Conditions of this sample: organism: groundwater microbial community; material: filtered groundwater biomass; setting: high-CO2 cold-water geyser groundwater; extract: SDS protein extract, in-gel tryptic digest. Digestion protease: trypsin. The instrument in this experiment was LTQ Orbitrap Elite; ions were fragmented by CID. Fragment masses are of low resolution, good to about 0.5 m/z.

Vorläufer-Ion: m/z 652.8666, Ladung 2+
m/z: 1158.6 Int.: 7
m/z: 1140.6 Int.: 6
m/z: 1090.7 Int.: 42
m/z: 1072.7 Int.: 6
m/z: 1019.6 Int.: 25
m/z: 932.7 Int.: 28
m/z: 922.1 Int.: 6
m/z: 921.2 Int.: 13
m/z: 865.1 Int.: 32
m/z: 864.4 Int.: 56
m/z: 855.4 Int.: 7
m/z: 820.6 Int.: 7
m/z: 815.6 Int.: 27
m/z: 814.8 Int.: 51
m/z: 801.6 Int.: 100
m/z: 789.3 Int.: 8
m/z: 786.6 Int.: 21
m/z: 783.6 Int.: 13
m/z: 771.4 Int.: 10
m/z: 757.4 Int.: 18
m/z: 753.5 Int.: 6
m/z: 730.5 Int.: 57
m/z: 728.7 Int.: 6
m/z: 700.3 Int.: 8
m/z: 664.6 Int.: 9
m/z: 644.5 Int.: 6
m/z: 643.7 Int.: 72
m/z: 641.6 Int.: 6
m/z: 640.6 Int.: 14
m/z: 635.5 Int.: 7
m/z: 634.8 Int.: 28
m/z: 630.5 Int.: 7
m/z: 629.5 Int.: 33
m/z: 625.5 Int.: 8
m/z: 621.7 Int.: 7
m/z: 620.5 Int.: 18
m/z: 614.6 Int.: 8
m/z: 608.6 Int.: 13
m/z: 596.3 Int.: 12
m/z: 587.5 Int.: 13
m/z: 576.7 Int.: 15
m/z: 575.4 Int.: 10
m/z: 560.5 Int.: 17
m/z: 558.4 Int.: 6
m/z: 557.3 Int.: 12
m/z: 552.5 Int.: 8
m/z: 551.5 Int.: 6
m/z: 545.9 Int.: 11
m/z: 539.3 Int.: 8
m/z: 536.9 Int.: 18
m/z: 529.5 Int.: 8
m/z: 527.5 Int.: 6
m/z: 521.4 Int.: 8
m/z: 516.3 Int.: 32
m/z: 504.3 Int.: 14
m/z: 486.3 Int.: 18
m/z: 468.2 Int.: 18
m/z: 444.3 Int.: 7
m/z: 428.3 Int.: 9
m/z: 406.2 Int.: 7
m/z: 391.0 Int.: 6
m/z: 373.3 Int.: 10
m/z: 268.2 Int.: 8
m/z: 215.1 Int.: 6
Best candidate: ITASMATINAALK (99%)
Mods: none | Molecular formula: C56H101N15O18S | Theoretical neutral mass: 1303.7170 Da | Intensity explained: 53% | Bonds covered: 9 of 12 | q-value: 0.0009 | Observed mass: 1303.719 Da | Order taken from the database: N9-L12
Fragment ions: b2 (215.1) | b3-H2O (268.2) | b4 (373.3) | b5-H2O (486.3) | b5 (504.3) | y5 (516.3) | y11-H2O 2+ (536.9) | y11 2+ (545.9) | b6-H2O (557.3) | b6-H2O iso1 (558.4) | b6 (575.4) | y12-H2O 2+ (587.5) | y12 2+ (596.3) | y6 (629.5) | y6 iso1 (630.5) | precursor-H2O 2+ (643.7) | y7 (730.5) | b8-H2O (771.4) | y8-H2O (783.6) | y8 (801.6) | y9 (932.7) | y10 (1019.6) | y11-H2O (1072.7) | y11 (1090.7) | b12-H2O (1140.6) | b12 (1158.6)